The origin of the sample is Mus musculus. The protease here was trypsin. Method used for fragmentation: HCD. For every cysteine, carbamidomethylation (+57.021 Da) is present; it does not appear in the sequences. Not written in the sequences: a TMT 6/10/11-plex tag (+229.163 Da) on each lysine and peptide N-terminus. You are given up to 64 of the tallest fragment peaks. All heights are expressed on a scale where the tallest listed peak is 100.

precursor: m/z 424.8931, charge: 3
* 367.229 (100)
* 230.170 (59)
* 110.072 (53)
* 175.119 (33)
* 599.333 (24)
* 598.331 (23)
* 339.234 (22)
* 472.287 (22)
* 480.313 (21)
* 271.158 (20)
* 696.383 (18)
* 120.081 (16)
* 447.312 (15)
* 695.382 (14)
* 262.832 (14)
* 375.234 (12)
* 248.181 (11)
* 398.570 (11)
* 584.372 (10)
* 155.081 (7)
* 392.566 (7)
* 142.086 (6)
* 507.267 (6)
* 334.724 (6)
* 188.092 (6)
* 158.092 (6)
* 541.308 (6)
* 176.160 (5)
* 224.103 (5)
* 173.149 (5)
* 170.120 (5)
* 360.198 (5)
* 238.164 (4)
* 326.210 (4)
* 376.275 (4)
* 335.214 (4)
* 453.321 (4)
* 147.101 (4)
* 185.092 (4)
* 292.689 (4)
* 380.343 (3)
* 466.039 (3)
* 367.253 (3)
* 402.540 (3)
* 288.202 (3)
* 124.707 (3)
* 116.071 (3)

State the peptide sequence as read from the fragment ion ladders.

Precursor neutral mass is 1271.657 Da (m/z 424.8931, charge state 3+).

y ladder (C-terminus first), start = water + proton (19.018):
y1 175.119: +156.101 = R
y2 288.202: +113.083 = L/I
y3 375.234: +87.032 = S
y4 472.287: +97.053 = P
Gap from the last y ion to MH+: 800.38 = an unresolved gap

The b ions, taken from the N-terminus, build up from a proton (1.007):
b1 367.229: +366.222 = H with the terminal +229.16
b2 480.313: +113.084 = L/I

Joining the ladders at b 480.313 and y 472.287: 321.07 = an unresolved gap

Together the steps give HL[321.07]PSLR, with each open stretch written as its mass. Read L as L or I.

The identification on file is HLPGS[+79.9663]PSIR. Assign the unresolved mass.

321.07 Da is PGS[+79.9663], whose residues add up to 321.073.
The whole peptide comes to 1271.659 Da, against 1271.657 measured.

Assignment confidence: 99%
Identified fragments: immonium H 110.072 | internal-PG 155.081 | y1-NH3 158.092 | y1 175.119 | internal-PS 185.092 | cleaved tag 230.170 | y5-H3PO4^2+ 271.158 | y2 288.202 | a1 339.234 | b1 367.229 | y3 375.234 | y4 472.287 | b2 480.313 | y5-H3PO4 541.308 | y6-H3PO4 598.331 | y7-H3PO4 695.382